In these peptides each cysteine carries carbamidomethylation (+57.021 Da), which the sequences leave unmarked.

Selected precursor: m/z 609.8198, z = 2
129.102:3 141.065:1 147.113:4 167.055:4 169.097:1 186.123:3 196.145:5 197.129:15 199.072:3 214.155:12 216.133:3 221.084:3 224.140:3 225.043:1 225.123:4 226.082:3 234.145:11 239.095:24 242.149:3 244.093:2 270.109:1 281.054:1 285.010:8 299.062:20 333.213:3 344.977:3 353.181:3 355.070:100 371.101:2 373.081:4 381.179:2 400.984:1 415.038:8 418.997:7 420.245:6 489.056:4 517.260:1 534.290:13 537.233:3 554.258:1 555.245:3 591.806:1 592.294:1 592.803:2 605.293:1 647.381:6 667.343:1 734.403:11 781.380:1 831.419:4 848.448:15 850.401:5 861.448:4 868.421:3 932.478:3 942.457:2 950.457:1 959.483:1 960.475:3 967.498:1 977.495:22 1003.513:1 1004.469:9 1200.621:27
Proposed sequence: QLENSINSVSK - high
Modifications: none
Error: -0.1 ppm
Matched intensity: 33%
Cleavages seen: 9 of 10
Order taken from the database: Q1-L2
Peak identities: 129.102: y1-H2O, 147.113: y1, 214.155: a2, 216.133: y2-H2O, 224.140: b2-H2O, 225.123: b2-NH3, 234.145: y2, 242.149: b2, 333.213: y3, 353.181: b3-H2O, 420.245: y4, 517.260: y5-NH3, 534.290: y5, 554.258: b5-H2O, 555.245: b5-NH3, 647.381: y6, 667.343: b6-H2O, 734.403: y7, 781.380: b7-H2O, 831.419: y8-NH3, 848.448: y8, 868.421: b8-H2O, 959.483: y9-H2O, 960.475: y9-NH3, 977.495: y9

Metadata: The study's record names Spodoptera frugiperda and Trichoplusia ni. Digestion of the proteins employed trypsin. The software merged each recognised isotope cluster into one peak at charge 1.